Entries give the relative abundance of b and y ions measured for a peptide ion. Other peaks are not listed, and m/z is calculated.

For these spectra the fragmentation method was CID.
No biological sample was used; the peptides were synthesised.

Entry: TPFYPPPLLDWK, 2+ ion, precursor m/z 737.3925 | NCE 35
333.192 = 6 "y2+"; 346.176 = 11 "b3+"; 386.224 = 1 "y6++"; 434.750 = 1 "y7++"; 448.219 = 1 "y3+"; 483.276 = 18 "y8++"; 509.239 = 26 "b4+"; 561.303 = 1 "y4+"; 564.808 = 1 "y9++"; 606.292 = 2 "b5+"
638.342 = 1 "y10++"; 674.387 = 1 "y5+"; 686.869 = 4 "y11++"; 703.345 = 1 "b6+"; 771.440 = 2 "y6+"; 800.398 = 1 "b7+"; 868.493 = 9 "y7+"; 913.482 = 1 "b8+"; 965.545 = 100 "y8+"; 1026.566 = 1 "b9+"
1128.609 = 9 "y9+"; 1141.593 = 6 "b10+"; 1275.677 = 3 "y10+"; 1327.672 = 1 "b11+"; 1372.730 = 1 "y11+"

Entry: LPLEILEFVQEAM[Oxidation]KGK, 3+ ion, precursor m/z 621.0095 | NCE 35
204.134 = 1 "y2+"; 211.144 = 4 "b2+"; 240.136 = 1 "y4++"; 275.655 = 1 "y5++"; 324.228 = 1 "b3+"; 332.229 = 1 "y3+"; 340.176 = 2 "y6++"; 404.205 = 1 "y7++"; 453.271 = 4 "b4+"; 453.739 = 4 "y8++"
479.265 = 1 "y4+"; 527.273 = 5 "y9++"; 550.302 = 2 "y5+"; 566.355 = 2 "b5+"; 591.795 = 2 "y10++"; 648.337 = 11 "y11++"; 679.344 = 5 "y6+"; 679.439 = 5 "b6+"; 704.879 = 13 "y12++"; 769.400 = 40 "y13++"
807.403 = 5 "y7+"; 808.482 = 7 "b7+"; 825.942 = 100 "y14++"; 829.447 = 1 "b14++"; 857.958 = 2 "b15++"; 874.469 = 71 "y15++"; 906.471 = 1 "y8+"; 955.550 = 4 "b8+"; 1053.540 = 1 "y9+"; 1054.618 = 1 "b9+"
1182.582 = 1 "y10+"; 1182.677 = 1 "b10+"; 1295.666 = 1 "y11+"; 1311.719 = 1 "b11+"; 1382.757 = 1 "b12+"; 1408.750 = 1 "y12+"

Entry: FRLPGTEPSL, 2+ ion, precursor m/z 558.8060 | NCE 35
219.134 = 5 "y2+"; 286.171 = 1 "b5++"; 304.177 = 5 "b2+"; 316.187 = 69 "y3+"; 336.695 = 1 "b6++"; 401.216 = 1 "b7++"; 417.261 = 17 "b3+"; 445.229 = 6 "y4+"; 449.743 = 7 "b8++"; 485.272 = 1 "y9++"
493.259 = 22 "b9++"; 514.314 = 1 "b4+"; 546.277 = 1 "y5+"; 571.335 = 1 "b5+"; 603.298 = 1 "y6+"; 672.383 = 12 "b6+"; 700.351 = 16 "y7+"; 801.425 = 100 "b7+"; 813.435 = 6 "y8+"; 898.478 = 1 "b8+"
969.536 = 1 "y9+"; 985.510 = 3 "b9+"

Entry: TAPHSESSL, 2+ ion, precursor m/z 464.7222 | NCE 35
132.102 = 2 "y1+"; 173.092 = 31 "b2+"; 219.134 = 9 "y2+"; 270.145 = 1 "b3+"; 306.166 = 6 "y3+"; 312.143 = 1 "b6++"; 355.659 = 1 "b7++"; 378.680 = 30 "y7++"; 399.175 = 9 "b8++"; 407.204 = 8 "b4+"
414.198 = 2 "y8++"; 435.209 = 1 "y4+"; 494.236 = 1 "b5+"; 522.241 = 6 "y5+"; 623.278 = 10 "b6+"; 659.299 = 1 "y6+"; 710.310 = 15 "b7+"; 756.352 = 100 "y7+"; 797.342 = 25 "b8+"; 827.389 = 1 "y8+"

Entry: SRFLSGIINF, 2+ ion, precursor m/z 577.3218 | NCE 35
166.086 = 4 "y1+"; 244.140 = 5 "b2+"; 280.129 = 44 "y2+"; 296.166 = 1 "b5++"; 381.219 = 1 "b7++"; 391.209 = 1 "b3+"; 393.213 = 42 "y3+"; 437.761 = 21 "b8++"; 494.782 = 73 "b9++"; 504.293 = 22 "b4+"
506.297 = 3 "y4+"; 533.806 = 2 "y9++"; 563.319 = 10 "y5+"; 591.325 = 7 "b5+"; 648.346 = 3 "b6+"; 650.351 = 13 "y6+"; 761.430 = 79 "b7+"; 763.435 = 2 "y7+"; 874.515 = 100 "b8+"; 910.503 = 6 "y8+"
988.557 = 16 "b9+"; 1066.604 = 1 "y9+"

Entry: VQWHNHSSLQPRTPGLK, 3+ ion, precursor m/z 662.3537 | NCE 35
228.134 = 6 "b2+"; 258.163 = 1 "y5++"; 260.197 = 1 "y2+"; 276.140 = 2 "b4++"; 317.218 = 1 "y3+"; 333.161 = 1 "b5++"; 336.214 = 1 "y6++"; 384.740 = 4 "y7++"; 401.691 = 1 "b6++"; 414.214 = 7 "b3+"
414.271 = 7 "y4+"; 445.207 = 14 "b7++"; 448.769 = 2 "y8++"; 488.723 = 4 "b8++"; 505.311 = 4 "y9++"; 515.319 = 5 "y5+"; 545.265 = 4 "b9++"; 548.827 = 8 "y10++"; 551.273 = 10 "b4+"; 592.343 = 10 "y11++"
609.294 = 17 "b10++"; 657.821 = 1 "b11++"; 665.315 = 1 "b5+"; 717.894 = 31 "y13++"; 768.473 = 21 "y7+"; 786.395 = 34 "b13++"; 786.424 = 34 "y14++"; 802.374 = 3 "b6+"; 834.921 = 100 "b14++"; 863.432 = 11 "b15++"
879.463 = 78 "y15++"; 889.406 = 2 "b7+"; 896.531 = 5 "y8+"; 919.974 = 20 "b16++"; 943.493 = 2 "y16++"; 976.438 = 1 "b8+"; 1009.615 = 4 "y9+"; 1089.522 = 3 "b9+"; 1096.647 = 7 "y10+"; 1183.679 = 2 "y11+"
1217.581 = 2 "b10+"; 1314.634 = 1 "b11+"; 1320.738 = 1 "y12+"; 1434.781 = 1 "y13+"